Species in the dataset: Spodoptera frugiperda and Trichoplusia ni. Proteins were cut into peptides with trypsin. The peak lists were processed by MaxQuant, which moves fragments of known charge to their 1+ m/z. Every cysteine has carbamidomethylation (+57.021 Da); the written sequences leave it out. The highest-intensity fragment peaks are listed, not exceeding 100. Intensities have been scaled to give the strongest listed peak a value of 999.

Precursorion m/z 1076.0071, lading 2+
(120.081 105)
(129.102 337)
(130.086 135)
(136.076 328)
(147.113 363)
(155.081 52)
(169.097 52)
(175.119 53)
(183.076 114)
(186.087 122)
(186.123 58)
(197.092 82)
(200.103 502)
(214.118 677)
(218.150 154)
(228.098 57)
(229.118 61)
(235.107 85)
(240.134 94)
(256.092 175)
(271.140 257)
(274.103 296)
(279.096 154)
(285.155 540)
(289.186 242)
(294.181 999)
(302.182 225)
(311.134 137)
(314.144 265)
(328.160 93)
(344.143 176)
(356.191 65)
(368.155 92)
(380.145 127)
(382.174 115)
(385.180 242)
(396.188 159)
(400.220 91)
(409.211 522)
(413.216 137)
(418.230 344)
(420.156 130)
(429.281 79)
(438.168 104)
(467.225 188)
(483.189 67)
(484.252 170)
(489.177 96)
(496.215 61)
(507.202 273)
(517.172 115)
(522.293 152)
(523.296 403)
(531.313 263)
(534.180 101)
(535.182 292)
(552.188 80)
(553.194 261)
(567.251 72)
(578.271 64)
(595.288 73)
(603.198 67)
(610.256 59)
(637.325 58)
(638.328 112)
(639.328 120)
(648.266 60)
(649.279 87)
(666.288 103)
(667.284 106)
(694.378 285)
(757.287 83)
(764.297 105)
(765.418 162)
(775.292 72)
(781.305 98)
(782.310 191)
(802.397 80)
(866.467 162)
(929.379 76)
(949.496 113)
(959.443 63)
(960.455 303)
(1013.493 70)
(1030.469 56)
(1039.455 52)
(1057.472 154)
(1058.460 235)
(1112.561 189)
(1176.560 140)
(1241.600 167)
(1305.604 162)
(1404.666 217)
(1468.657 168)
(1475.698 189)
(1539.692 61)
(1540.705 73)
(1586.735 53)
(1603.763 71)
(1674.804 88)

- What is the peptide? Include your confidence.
  VNAQAQAYEYM(ox)TAYIEAAK, firm

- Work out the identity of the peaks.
  129.102 y_1-H2O, 130.086 y_1-NH3, 136.076 immonium Y, 147.113 y_1, 186.123 a_2, 197.092 b_2-NH3, 214.118 b_2, 218.150 y_2, 271.140 int. AQA, 285.155 b_3, 289.186 y_3, 314.144 int. NAQ, 328.160 int. QAQ, 385.180 int. NAQA, 396.188 b_4-NH3, 400.220 y_4-H2O, 413.216 b_4, 418.230 y_4, 467.225 b_5-NH3, 483.189 int. YM(ox)TA, 484.252 b_5, 531.313 y_5, 595.288 b_6-NH3, 694.378 y_6, 765.418 y_7, 866.467 y_8, 949.496 y_9-CH4SO, 960.455 y_17-H2O^2, 1013.493 y_9, 1112.561 y_10-CH4SO, 1176.560 y_10, 1241.600 y_11-CH4SO, 1305.604 y_11, 1404.666 y_12-CH4SO, 1468.657 y_12, 1475.698 y_13-CH4SO, 1539.692 y_13, 1540.705 y_13 isotope, 1603.763 y_14-CH4SO, 1674.804 y_15-CH4SO

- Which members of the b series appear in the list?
  b2, b3, b4 and b5.

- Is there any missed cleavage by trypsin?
  No site was missed.

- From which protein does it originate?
  COP9 signalosome complex subunit 5 (LOC118267055, A0A2H1WVA7, Spodoptera frugiperda), residues 111 to 129; the same sequence is also encoded elsewhere (other genes: 1).